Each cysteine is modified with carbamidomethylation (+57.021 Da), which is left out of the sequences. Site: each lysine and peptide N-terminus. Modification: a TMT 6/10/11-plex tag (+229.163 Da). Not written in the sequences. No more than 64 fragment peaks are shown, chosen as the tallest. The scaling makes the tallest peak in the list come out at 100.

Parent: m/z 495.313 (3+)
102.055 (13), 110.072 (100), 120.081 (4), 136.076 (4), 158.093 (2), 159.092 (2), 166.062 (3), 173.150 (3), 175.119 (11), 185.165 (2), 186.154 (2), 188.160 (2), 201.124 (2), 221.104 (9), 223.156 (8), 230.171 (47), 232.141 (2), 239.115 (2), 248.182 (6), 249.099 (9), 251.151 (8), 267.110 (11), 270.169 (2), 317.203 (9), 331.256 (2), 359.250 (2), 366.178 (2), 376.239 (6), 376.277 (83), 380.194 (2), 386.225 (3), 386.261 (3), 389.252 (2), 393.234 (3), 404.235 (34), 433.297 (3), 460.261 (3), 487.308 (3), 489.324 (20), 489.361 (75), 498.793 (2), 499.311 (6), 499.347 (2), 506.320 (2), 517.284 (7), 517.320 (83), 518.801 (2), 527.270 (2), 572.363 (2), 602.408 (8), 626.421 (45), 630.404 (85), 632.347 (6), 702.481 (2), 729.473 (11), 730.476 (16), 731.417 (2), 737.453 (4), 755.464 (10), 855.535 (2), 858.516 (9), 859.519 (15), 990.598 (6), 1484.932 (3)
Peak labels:
376.277 → y1 +K
489.361 → y2 +L
626.421 → y3 +H
755.464 → y4 +E
317.203 → b1 +S
404.235 → b2 +S
517.320 → b3 +I
630.404 → b4 +L
729.473 → b5 +V
858.516 → b6 +E
359.250 → y1-NH3
737.453 → y4-H2O
386.225 → b2-H2O
499.311 → b3-H2O
376.239 → a2
489.324 → a3
602.408 → a4
201.124 → internal-SI
223.156 → internal-HL-CO
239.115 → internal-EH-CO
249.099 → internal-EH-H2O
251.151 → internal-HL
267.110 → internal-EH
366.178 → internal-VEH
380.194 → internal-EHL
102.055 → Imm-E
110.072 → Imm-H
230.171 → intact tag
Candidate: SSILVEHLK (prob. 99%)
Formula: C62[13C]8H120N14[15N]2O18; Intensity explained: 83%; Bond coverage: 8 of 8; Protein match: Zinc finger protein 483 (ZNF483, Q8TF39); Position in protein: 703-711; Measured neutral mass: 1482.917 Da

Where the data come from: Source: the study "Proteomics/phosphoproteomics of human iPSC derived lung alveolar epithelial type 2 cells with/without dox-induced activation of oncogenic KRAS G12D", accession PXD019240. Organism of origin: Homo sapiens. Sample conditions: strain: iPSC line with NKX2-1 GFP and SFTPC tdTomato reporters; material: iPSC-derived alveolar epithelial type 2 cells; genotype: doxycycline-inducible KRAS G12D in AAVS1; extract: whole proteome; tmt mix: doxycycline vs vehicle. The digestion used trypsin. MS/MS acquired on Q Exactive HF-X. Charge deconvolution was applied to those fragments whose charge was readable.